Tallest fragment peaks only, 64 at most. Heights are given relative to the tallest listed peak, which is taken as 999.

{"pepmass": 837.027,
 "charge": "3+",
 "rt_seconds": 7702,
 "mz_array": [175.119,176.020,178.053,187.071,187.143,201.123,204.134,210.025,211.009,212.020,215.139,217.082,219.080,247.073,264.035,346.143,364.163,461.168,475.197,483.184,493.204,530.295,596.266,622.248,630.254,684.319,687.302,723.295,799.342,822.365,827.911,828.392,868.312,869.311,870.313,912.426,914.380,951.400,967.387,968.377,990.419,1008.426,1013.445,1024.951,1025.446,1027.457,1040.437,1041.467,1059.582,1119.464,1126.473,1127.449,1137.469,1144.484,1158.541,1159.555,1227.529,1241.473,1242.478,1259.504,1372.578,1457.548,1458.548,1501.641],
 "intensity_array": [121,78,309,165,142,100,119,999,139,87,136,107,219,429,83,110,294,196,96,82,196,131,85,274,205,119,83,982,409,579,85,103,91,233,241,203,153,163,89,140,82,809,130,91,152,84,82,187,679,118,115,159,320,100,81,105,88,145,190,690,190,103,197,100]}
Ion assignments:
| m/z | ion |
|---|---|
| 204.134 | y2 |
| 364.163 | y3 |
| 493.204 | y4 |
| 622.248 | y5 |
| 723.295 | y6 |
| 822.365 | y7 |
| 951.400 | y8 |
| 1008.426 | y9 |
| 1137.469 | y10 |
| 1024.951 | y18++ |
| 247.073 | b2 |
| 346.143 | b3 |
| 461.168 | b4 |
| 1144.484 | b10 |
| 1259.504 | b11 |
| 630.254 | b11++ |
| 1372.578 | b12 |
| 1501.641 | b13 |
| 475.197 | y4-H2O |
| 990.419 | y9-H2O |
| 1119.464 | y10-H2O |
| 1126.473 | b10-H2O |
| 1127.449 | b10-NH3 |
| 1242.478 | b11-NH3 |
| 219.080 | a2 |
| 187.071 | int EG |
| 201.123 | int VT |
| 684.319 | int PKDIDD |
| 1025.446 | y18++ M+1 |
Best candidate: N[Deamidated]MVDPKDIDDDLEGEVTEEC[Carbamidomethyl]GK [very strong, 98%]
Modifications: deamidation on N1 and carbamidomethylation on C20
Elemental formula: C101H161N25O45S2
Calculated monoisotopic mass: 2508.0520 Da
Backbone bonds with an ion: 14 of 21
Order taken from the database: N1-M2, P5-D10, G21-K22

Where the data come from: The study's record names Homo sapiens and Mus musculus. Digestion was done with trypsin. Measured on Q Exactive.